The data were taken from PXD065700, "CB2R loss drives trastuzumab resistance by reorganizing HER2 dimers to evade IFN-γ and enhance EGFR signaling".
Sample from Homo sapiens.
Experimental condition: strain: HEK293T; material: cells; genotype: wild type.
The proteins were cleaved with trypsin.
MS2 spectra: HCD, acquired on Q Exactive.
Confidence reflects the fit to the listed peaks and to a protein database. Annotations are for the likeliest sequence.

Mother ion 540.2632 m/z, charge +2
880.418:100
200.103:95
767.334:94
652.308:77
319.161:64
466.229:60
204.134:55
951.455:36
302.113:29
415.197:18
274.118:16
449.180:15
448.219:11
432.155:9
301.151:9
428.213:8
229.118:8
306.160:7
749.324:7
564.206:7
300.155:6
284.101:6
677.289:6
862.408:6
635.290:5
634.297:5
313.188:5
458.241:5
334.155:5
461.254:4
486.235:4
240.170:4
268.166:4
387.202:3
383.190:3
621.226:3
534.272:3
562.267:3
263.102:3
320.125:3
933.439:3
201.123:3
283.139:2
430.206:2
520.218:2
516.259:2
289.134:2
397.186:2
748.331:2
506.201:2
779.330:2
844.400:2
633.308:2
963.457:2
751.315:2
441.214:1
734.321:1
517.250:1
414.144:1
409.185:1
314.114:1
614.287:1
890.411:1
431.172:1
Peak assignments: y2 204.134, y3 319.161, y4 466.229, y5 652.308, y6 767.334, y7 880.418, y8 951.455, b2 200.103, b3 313.188, b4 428.213, b5 614.287, y3-H2O 301.151, y4-H2O 448.219, y5-H2O 634.297, y6-H2O 749.324, y7-H2O 862.408, y8-H2O 933.439, int. ID-CO 201.123, int. ID 229.118, int. FD 263.102, int. DW-CO 274.118, int. AID 300.155, int. DW 302.113, int. WF-CO 306.160, int. FDG 320.125, int. WF 334.155, int. IDW 415.197, int. DWF 449.180, int. AIDW 486.235, int. WFDG 506.201, int. IDWF 562.267, int. DWFD 564.206
Peptide: [Carbamidomethyl]-AAIDWFDGK
Assignment confidence: fairly confident
Next best: n/a
Modifications: carbamidomethylation on the N-terminus
Calculated monoisotopic mass: 1078.5084 Da
Precursor mass error: +3.2 ppm
Explained intensity: 89%
Bonds covered: 7 of 8
Measured neutral mass: 1078.512 Da
Order not shown by the fragments: G8-K9